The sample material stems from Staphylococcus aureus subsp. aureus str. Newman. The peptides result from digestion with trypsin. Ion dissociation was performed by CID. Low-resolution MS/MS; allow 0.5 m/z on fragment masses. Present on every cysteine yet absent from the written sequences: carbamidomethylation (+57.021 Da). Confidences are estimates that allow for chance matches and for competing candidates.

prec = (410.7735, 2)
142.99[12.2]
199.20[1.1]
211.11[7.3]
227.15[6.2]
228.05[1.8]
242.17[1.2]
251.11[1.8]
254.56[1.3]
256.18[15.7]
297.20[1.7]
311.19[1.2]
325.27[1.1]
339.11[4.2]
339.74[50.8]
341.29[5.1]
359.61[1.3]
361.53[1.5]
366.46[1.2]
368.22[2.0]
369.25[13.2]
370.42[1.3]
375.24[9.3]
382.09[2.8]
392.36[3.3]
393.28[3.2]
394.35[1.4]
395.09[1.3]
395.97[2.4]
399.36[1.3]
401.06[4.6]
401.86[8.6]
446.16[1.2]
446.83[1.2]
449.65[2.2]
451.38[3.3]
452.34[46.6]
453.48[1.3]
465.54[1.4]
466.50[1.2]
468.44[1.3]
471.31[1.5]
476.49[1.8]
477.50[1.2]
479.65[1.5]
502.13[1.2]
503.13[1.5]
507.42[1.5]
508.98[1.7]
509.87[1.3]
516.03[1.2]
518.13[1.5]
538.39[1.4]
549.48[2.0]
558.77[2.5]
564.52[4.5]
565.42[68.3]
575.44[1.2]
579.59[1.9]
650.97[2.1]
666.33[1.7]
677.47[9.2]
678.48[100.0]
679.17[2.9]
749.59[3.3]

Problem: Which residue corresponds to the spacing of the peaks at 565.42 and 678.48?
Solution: The two peaks differ by 113.06; this matches leucine or isoleucine (L/I), residue mass 113.08.

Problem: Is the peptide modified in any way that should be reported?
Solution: Yep: a heavy SILAC label on K8.

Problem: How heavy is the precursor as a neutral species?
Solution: 819.532 Da, found by subtracting 1.00728 from the m/z and multiplying the difference by 2.

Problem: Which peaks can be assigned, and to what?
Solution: {"y4": 452.34, "y5 +L": 565.42, "y6 +I": 678.48, "y6++": 339.74, "y7 +A": 749.59, "y7++": 375.24, "b2 +AA": 142.99, "b3 +I": 256.18, "b4 +L": 369.25, "a4": 341.29, "parent-H2O++": 401.86, "b4 isotope": 370.42, "y4 isotope": 453.48}

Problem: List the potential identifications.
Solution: AAILPLSK[Label:13C(6)15N(2)]
Confidence in the match: 0.99

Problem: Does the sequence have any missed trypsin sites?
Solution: Zero missed sites.

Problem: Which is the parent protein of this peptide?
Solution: Glycine--tRNA ligase (glyQS, A6QHA8), residues 373 to 380.

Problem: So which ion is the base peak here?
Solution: m/z 678.48 is labelled y6, which refers to the last 6 residues (ILPLSK), charge 1+.

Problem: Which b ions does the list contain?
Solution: b2, b3 and b4.